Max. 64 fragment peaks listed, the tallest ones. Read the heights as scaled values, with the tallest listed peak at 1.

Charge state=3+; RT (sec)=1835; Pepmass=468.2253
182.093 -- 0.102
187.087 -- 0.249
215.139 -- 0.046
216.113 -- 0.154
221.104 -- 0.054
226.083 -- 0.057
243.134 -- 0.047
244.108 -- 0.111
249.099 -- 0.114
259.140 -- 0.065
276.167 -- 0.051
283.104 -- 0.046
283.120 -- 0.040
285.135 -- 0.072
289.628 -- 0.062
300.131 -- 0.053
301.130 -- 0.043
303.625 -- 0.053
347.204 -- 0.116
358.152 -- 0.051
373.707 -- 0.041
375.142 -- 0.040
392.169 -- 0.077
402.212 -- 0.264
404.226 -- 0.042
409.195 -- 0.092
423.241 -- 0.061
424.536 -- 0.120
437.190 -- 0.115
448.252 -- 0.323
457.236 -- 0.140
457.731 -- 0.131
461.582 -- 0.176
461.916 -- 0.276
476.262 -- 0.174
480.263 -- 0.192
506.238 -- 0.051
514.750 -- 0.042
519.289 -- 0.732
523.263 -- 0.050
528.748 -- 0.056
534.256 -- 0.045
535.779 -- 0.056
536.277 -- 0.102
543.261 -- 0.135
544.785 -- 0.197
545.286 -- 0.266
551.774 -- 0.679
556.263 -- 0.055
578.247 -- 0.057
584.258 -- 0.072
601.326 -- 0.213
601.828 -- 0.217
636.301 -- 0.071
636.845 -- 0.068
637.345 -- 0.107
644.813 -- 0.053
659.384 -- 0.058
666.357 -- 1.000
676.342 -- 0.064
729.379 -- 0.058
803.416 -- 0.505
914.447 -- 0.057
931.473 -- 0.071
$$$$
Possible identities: {"GGWGNQHFATATR": "99%"}
Modifications: none | Precursor error: +0.2 ppm | Share of listed intensity explained: 57% | Backbone bonds with an ion: 10 of 12 | Source protein: GTPase Obg (obg, Q8KAF0) | Residues: 123-135 | Protein's organism: Chlorobaculum tepidum
Interpreted peaks:
276.167 y2
347.204 y3
448.252 y4
519.289 y5
666.357 y6
803.416 y7
402.212 y7++
931.473 y8
523.263 y9++
551.774 y10++
644.813 y11++
301.130 b3
358.152 b4
259.140 y2-NH3
216.113 y4-NH3++
914.447 y8-NH3
457.236 y8-H2O++
457.731 y8-NH3++
514.750 y9-NH3++
543.261 y10-NH3++
636.301 y11-NH3++
283.120 b3-H2O
244.108 GW internal
285.135 HF internal
300.131 GNQ internal
437.190 GNQH internal

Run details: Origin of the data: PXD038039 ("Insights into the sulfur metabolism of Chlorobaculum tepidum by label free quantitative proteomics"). Organism: Chlorobaculum tepidum TLS. The sample: material: extracellular sulfur globules; time: 40 hours post incubation. Proteolytic enzyme: trypsin. Acquired with HCD fragmentation.